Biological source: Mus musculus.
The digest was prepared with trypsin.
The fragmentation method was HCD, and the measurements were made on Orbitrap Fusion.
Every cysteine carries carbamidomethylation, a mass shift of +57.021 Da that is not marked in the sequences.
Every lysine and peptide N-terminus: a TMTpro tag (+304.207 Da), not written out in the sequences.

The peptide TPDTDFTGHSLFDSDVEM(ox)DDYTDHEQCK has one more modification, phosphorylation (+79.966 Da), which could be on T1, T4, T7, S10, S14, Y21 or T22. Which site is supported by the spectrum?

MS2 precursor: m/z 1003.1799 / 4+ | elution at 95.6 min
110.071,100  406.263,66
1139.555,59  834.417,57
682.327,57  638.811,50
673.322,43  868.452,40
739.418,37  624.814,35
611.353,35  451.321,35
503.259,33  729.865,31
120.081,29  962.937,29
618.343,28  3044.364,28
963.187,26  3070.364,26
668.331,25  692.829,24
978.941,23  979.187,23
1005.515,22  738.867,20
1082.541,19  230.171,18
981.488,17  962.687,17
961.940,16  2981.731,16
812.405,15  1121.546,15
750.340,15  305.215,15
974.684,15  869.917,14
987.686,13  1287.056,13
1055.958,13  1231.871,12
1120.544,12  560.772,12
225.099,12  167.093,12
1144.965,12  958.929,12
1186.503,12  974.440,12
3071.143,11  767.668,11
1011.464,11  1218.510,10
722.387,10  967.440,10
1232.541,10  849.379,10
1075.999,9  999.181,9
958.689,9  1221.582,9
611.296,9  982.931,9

S14 bears the modification, and the peptide is TPDTDFTGHSLFDS(ph)DVEM(ox)DDYTDHEQCK. Fits S14, not S10: b(10)++ at 682.327, b(11)++ at 738.867 and b(12)++ at 812.405. Checked against b(9)++ at 638.811, b(10)++ at 682.327 and b(8) at 1139.555: S14 fits, no fit for T7. The observation of y(8)++ at 692.829 and y(9)++ at 750.340 is consistent with S14 and inconsistent with Y21.

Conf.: secure
Peak labels: {"y(1)": 451.321, "y(2)": 611.353, "y(4)": 868.452, "y(5)": 1005.515, "y(5)++": 503.259, "y(6)": 1120.544, "y(6)++": 560.772, "y(7)": 1221.582, "y(7)++": 611.296, "y(8)++": 692.829, "y(9)++": 750.340, "b(1)": 406.263, "b(3)": 618.343, "b(5)": 834.417, "b(6)": 981.488, "b(7)": 1082.541, "b(8)": 1139.555, "b(9)++": 638.811, "b(10)++": 682.327, "b(11)++": 738.867, "b(12)++": 812.405, "b(13)++": 869.917, "y(3)-NH3": 722.387, "y(16)-H3PO4++": 1144.965, "y(17)-H3PO4++": 1218.510, "b(8)-H2O": 1121.546, "b(10)-H2O++": 673.322, "b(11)-H2O++": 729.865, "b(15)-H3PO4++": 961.940, "b(17)-H3PO4++": 1075.999, "int HS": 225.099, "imm(H)": 110.071, "imm(F)": 120.081, "cleaved tag": 305.215}